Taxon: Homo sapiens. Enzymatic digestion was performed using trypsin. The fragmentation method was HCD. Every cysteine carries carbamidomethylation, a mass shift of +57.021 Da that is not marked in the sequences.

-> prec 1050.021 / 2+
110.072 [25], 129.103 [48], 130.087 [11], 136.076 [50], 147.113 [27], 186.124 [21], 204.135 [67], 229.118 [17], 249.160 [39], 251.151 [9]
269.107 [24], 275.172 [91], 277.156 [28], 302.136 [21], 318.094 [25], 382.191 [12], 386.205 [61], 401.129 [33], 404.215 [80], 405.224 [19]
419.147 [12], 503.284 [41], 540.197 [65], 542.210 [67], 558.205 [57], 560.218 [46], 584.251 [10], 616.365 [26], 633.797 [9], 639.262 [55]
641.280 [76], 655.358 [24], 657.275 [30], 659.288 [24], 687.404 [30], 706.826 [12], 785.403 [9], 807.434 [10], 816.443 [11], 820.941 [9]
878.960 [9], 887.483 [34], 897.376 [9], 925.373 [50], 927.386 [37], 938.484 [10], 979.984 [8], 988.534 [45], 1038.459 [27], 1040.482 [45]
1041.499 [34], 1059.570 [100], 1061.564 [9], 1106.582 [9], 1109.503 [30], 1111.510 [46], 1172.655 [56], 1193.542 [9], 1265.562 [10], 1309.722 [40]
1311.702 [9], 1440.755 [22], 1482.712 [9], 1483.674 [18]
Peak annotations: 147.113 is y_1, 204.135 is y_2, 275.172 is y_3, 404.215 is y_4, 503.284 is y_5, 616.365 is y_6, 687.404 is y_7, 816.443 is y_8, 887.483 is y_9, 988.534 is y_10, 1059.570 is y_11, 1172.655 is y_12, 1309.722 is y_13, 655.358 is y_13 2+, 1440.755 is y_14, 820.941 is y_16 2+, 229.118 is b_2, 560.218 is b_5, 659.288 is b_6, 927.386 is b_8, 1040.482 is b_9, 1111.510 is b_10, 706.826 is b_13 2+, 1483.674 is b_14, 129.103 is y_1-H2O, 130.087 is y_1-NH3, 186.124 is y_2-H2O, 386.205 is y_4-H2O, 542.210 is b_5-H2O, 641.280 is b_6-H2O, 1041.499 is precursor-NH3 2+, 251.151 is internal HL, 269.107 is internal MH, 302.136 is internal TAE, 318.094 is internal SDD, 382.191 is internal MHL, 110.072 is Imm-H
Top candidate: [+42.0106]-VSDDTVMHLATAEALVEAGK
Probability: 0.99
Alternatives: -
Monoisotopic mass: 2098.0252 Da; Explained intensity: 69%; Bond coverage: 17 of 19; Organism: Homo sapiens; Neutral mass: 2098.027 Da